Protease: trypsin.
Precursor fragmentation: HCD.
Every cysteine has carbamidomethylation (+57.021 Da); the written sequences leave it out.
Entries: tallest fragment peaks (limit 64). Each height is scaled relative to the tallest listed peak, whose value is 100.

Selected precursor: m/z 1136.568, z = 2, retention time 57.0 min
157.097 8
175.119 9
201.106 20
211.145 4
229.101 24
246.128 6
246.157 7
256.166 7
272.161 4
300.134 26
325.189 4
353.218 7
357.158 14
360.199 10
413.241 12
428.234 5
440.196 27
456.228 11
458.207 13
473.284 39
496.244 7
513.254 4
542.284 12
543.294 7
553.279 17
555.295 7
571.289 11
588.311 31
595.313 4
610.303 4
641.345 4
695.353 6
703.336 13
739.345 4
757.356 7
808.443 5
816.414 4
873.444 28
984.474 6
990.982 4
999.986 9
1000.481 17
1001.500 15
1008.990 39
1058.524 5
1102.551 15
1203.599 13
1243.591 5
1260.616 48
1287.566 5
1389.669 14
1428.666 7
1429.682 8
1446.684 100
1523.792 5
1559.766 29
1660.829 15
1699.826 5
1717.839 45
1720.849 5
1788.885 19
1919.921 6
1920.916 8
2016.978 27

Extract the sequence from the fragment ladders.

Precursor (2+) at m/z 1136.568: neutral mass 2271.121 Da.

y-ion series, C-terminus onward, starting at 19.018 (water plus a proton):
y1 175.119: +156.101 = R
y2 246.157: +71.038 = A
y3 360.199: +114.042 = N
y4 473.284: +113.085 = L/I
y5 588.311: +115.027 = D
y6 703.336: +115.025 = D
y7 816.414: +113.078 = L/I
y8 873.444: +57.030 = G
y9 1001.500: +128.056 = Q
y10 1102.551: +101.051 = T
y11 1203.599: +101.048 = T
y12 1260.616: +57.017 = G
y13 1389.669: +129.053 = E
y14 1446.684: +57.015 = G
y15 1559.766: +113.082 = L/I
y16 1660.829: +101.063 = T
y17 1717.839: +57.010 = G
y18 1788.885: +71.046 = A
y19 1919.921: +131.036 = M
y20 2016.978: +97.057 = P
Whole peptide (MH+) minus the last y ion: 255.15 = possibly R + V (order not shown)

b ions, from the N-terminus, starting at a proton (1.007):
b(n) 157.097: +156.090 = possibly R, or G + V (order not shown)
b(n) 256.166: +99.069 = V
b(n) 353.218: +97.052 = P
b(n) 555.295: +202.077 = possibly A + M, or D + S, or T + T (order not shown)

The steps fix [156.090 Da]VPMAGTLGEGTTQGLDDLNAR, where a mass stands for residues that they leave open. L = Leu or Ile.

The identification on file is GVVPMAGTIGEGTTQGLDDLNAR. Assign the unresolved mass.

156.090: GV, 156.090 by calculation
The whole peptide comes to 2271.117 Da, against 2271.121 measured.

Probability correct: 0.99
Fragment annotation: y14 1446.684; y12 1260.616; y17 1717.839; y20(2+) 1008.990; y4 473.284; y5 588.311; y15 1559.766; y8 873.444; y20 2016.978; internal-PM 229.101; internal-PM-CO 201.106; y18 1788.885; y20-NH3(2+) 1000.481; y9 1001.500; y10 1102.551; y16 1660.829; internal-PMAG 357.158; y13 1389.669; internal-PMAGT 458.207; y6 703.336; y11 1203.599; y5-NH3 571.289; y3 360.199; y20-H2O(2+) 999.986; y1 175.119; b2 157.097; y19 M+1 1920.916; y2 246.157; b6 555.295; y14-H2O 1428.666; b3 256.166; b4 353.218; y9-NH3 984.474; y19 1919.921; b8-H2O 695.353; y21(2+) 1058.524; y17-H2O 1699.826; y12-NH3 1243.591; b9-H2O 808.443; y7 816.414; internal-GTI 272.161